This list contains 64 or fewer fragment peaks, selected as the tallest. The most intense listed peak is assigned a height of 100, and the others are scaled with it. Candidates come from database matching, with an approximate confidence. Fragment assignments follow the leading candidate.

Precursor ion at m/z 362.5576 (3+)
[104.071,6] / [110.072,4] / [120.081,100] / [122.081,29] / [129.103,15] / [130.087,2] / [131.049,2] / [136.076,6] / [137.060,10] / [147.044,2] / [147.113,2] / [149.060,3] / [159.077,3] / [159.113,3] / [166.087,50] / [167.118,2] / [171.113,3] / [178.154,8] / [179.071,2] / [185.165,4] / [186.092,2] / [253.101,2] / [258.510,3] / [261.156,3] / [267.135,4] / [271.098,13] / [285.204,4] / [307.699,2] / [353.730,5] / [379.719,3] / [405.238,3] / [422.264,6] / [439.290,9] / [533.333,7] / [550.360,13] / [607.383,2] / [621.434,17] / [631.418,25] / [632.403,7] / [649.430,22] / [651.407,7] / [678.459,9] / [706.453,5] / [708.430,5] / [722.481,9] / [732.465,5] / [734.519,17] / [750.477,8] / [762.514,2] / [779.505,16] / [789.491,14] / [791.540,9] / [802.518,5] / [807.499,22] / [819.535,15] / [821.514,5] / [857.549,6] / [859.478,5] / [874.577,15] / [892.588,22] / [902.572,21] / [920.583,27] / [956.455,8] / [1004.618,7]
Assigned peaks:
| m/z | ion |
|---|---|
| 166.087 | y1 |
| 267.135 | y2 |
| 285.204 | b2 |
| 422.264 | b3 |
| 550.360 | b4 |
| 649.430 | b5 |
| 762.514 | b6 |
| 819.535 | b7 |
| 920.583 | b8 |
| 405.238 | b3-NH3 |
| 533.333 | b4-NH3 |
| 631.418 | b5-H2O |
| 632.403 | b5-NH3 |
| 902.572 | b8-H2O |
| 621.434 | a5 |
| 734.519 | a6 |
| 791.540 | a7 |
| 892.588 | a8 |
| 159.077 | int. GT |
| 171.113 | int. IG |
| 110.072 | imm(H) |
| 120.081 | imm(F) |
Peptide: KRHKVIGTF (0.99)
Modified residues: none; Chemical formula: C50H84N16O11; Mass error: +0.4 ppm; Bond coverage: 7 of 8; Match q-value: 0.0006; Protein: Protein ECT2 (ECT2, Q9H8V3); Position in protein: 706-714; Precursor neutral mass: 1084.651 Da; Residues whose order the peaks leave open: K1-R2

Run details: The sample originates from Homo sapiens. The sample: strain: ECN90 beta-cell line; material: pancreatic beta cells; treatment: interferon-alpha; fraction: odd HPLC fractions pool. Enzyme field: none; sample not digested. MS instrument: Q Exactive HF.